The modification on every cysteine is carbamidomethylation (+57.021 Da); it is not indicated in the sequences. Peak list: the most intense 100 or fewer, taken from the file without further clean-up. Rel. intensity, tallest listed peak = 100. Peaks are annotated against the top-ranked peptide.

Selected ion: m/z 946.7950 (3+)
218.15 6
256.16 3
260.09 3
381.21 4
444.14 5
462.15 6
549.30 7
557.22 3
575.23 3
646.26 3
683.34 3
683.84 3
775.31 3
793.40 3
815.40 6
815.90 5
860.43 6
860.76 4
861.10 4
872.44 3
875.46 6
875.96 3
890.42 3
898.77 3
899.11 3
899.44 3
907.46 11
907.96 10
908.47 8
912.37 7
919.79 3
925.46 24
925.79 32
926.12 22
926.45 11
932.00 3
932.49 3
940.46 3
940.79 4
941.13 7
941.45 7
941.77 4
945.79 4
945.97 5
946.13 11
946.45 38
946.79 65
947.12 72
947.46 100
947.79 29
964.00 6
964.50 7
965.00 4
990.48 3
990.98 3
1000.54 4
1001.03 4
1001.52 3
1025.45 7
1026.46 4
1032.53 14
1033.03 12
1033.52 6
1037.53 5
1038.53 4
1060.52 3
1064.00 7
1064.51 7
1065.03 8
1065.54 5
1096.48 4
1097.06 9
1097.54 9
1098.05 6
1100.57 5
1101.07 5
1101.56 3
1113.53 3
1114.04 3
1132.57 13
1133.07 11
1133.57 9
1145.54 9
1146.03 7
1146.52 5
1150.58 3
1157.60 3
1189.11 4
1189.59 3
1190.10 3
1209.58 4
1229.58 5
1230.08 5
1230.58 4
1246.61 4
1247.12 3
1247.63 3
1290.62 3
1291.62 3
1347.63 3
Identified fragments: 218.15 y2, 260.09 b3, 381.21 y3, 444.14 b5-H2O, 462.15 b5, 549.30 y5, 557.22 b6-H2O, 575.23 b6, 646.26 b7, 683.34 b13^2, 683.84 b13^2 M+1, 775.31 b8, 815.40 y14^2, 815.90 y14^2 M+1, 860.43 y23^3, 860.76 y23^3 M+1, 861.10 y23^3 M+2, 875.46 y16-CH4SO^2, 875.96 y16-CH4SO^2 M+1, 890.42 b17^2, 898.77 y24^3, 899.11 y24^3 M+1, 899.44 y24^3 M+2, 907.46 y16^2, 907.96 y16^2 M+1, 908.47 y16^2 M+2, 912.37 b9, 932.00 y17-CH4SO^2, 932.49 y17-CH4SO^2 M+1, 941.45 y8-NH3, 946.79 p^3, 947.12 p^3 M+1, 947.46 p^3 M+2, 947.79 p^3 M+3, 964.00 y17^2, 990.48 b19^2, 990.98 b19^2 M+1, 1000.54 y18-CH4SO^2, 1025.45 b10, 1026.46 b10 M+1, 1032.53 y18^2, 1033.03 y18^2 M+1, 1033.52 y18^2 M+2, 1064.00 b20^2, 1096.48 b11, 1097.06 y19^2, 1100.57 y20-CH4SO^2, 1101.07 y20-CH4SO^2 M+1, 1101.56 y20-CH4SO^2 M+2, 1132.57 y20^2, 1133.07 y20^2 M+1, 1133.57 y20^2 M+2, 1145.54 b21^2, 1189.11 y21^2, 1209.58 b12, 1229.58 b23^2, 1230.08 b23^2 M+1, 1230.58 b23^2 M+2, 1246.61 y22^2, 1247.12 y22^2 M+1, 1247.63 y22^2 M+2
Peptide call: SGDSDLAEHIAIRPTSETVM(+15.99)YPAYAK
Confidence: confident, 99%
Lower-ranked matches: n/a
PTMs: oxidation on M20; Formula: C123H192N32O43S; Theoretical neutral mass: 2837.3542 Da; Precursor error: +3.2 ppm; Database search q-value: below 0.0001; Taxon: Nasonia vitripennis; Precursor neutral mass: 2837.363 Da; Order taken from the database: S1-G2, P14-E17, T18-V19, P22-A23, A25-K26

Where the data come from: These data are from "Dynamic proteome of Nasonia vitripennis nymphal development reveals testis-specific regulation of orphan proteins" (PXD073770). The sample comes from Nasonia vitripennis. The protease used was trypsin. Data were collected on Q Exactive HF.